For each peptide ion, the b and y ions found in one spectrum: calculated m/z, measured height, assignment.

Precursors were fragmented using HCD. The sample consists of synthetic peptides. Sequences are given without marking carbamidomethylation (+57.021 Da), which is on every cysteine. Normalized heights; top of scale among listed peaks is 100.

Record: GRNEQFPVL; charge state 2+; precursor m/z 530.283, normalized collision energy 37
132.102 <16> [y1]
214.130 <4> [b2]
231.170 <6> [y2]
293.141 <8> [b5++]
328.173 <8> [b3]
328.223 <21> [y3]
366.675 <5> [b6++]
415.201 <5> [b7++]
457.215 <27> [b4]
585.274 <73> [b5]
732.342 <100> [b6]
829.395 <3> [b7]
928.464 <9> [b8]

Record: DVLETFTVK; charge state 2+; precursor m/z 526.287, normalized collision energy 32
147.113 <14> [y1]
215.103 <58> [b2]
246.181 <9> [y2]
328.187 <7> [b3]
347.229 <14> [y3]
419.239 <5> [y7++]
494.297 <11> [y4]
595.345 <46> [y5]
724.388 <54> [y6]
837.472 <100> [y7]

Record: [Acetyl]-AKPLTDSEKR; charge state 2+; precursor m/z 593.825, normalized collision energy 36
175.119 <33> [y1]
242.150 <3> [b2]
303.214 <22> [y2]
339.203 <6> [b3]
368.185 <1> [y6++]
424.727 <2> [y7++]
432.257 <1> [y3]
452.287 <1> [b4]
473.254 <23> [y8++]
519.289 <25> [y4]
537.301 <8> [y9++]
634.315 <8> [y5]
735.363 <27> [y6]
848.447 <16> [y7]
945.500 <100> [y8]